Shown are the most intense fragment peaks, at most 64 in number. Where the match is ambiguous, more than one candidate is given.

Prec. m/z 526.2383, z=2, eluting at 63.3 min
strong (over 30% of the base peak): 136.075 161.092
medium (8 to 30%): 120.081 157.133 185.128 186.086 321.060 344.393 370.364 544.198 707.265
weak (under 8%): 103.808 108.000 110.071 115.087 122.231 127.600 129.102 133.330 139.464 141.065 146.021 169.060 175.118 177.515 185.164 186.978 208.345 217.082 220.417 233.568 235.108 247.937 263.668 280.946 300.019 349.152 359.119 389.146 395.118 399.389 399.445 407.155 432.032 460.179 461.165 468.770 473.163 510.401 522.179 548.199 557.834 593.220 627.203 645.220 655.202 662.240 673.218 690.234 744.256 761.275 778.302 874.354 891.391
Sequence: ANDENYALAA, probability 98%
Modifications: none | Elemental formula: C44H66N12O18 | Calculated mass: 1050.4618 Da | Precursor error: +0.2 ppm | Share of listed intensity explained: 54% | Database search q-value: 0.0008 | Source protein: TmRNA tag peptide (C3UPD2) | Observed mass: 1050.462 Da | Residues whose order the peaks leave open: A1-N2, D3-N5
Interpreted peaks: 161.092 (y2), 136.075 (Y immonium), 185.128 (internal AL), 157.133 (internal AL-CO), 544.198 (b5), 707.265 (b6), 186.086 (b2), 169.060 (b2-NH3), 761.275 (b7-NH3), 359.119 (internal NDE), 690.234 (b6-NH3), 778.302 (b7), 874.354 (b8-NH3), 349.152 (internal NYA), 891.391 (b8), 235.108 (internal YA), 389.146 (internal ENY-H2O), 473.163 (internal NDEN), 407.155 (internal ENY)

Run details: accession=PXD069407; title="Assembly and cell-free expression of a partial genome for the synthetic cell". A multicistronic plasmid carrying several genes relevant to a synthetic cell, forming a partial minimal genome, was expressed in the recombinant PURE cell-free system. Digestion was done with trypsin. Data were collected on Q Exactive.